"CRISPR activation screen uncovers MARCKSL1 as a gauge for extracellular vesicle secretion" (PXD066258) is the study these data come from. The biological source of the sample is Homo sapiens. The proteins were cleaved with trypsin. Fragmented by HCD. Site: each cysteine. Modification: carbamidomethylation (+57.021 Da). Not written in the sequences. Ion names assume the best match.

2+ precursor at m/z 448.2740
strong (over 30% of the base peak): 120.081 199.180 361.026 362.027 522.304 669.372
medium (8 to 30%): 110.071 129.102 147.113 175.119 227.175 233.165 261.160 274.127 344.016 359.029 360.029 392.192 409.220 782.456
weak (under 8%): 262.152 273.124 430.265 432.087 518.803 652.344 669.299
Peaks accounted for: y1 = 175.119, y2 = 262.152, y3 = 409.220, y4 = 522.304, y5 = 669.372, y6 = 782.456, b2 = 227.175, y3-NH3 = 392.192, y5-NH3 = 652.344, a2 = 199.180, int. LF-CO = 233.165, int. LF = 261.160, F immonium = 120.081
Putative peptide: LLFLFSR
Probability: 99%
Alternatives: none close
Modified residues: none | Theoretical neutral mass: 894.5327 Da | Share of listed intensity explained: 62% | Bond coverage: 6 of 6 | Species: Homo sapiens | Observed mass: 894.533 Da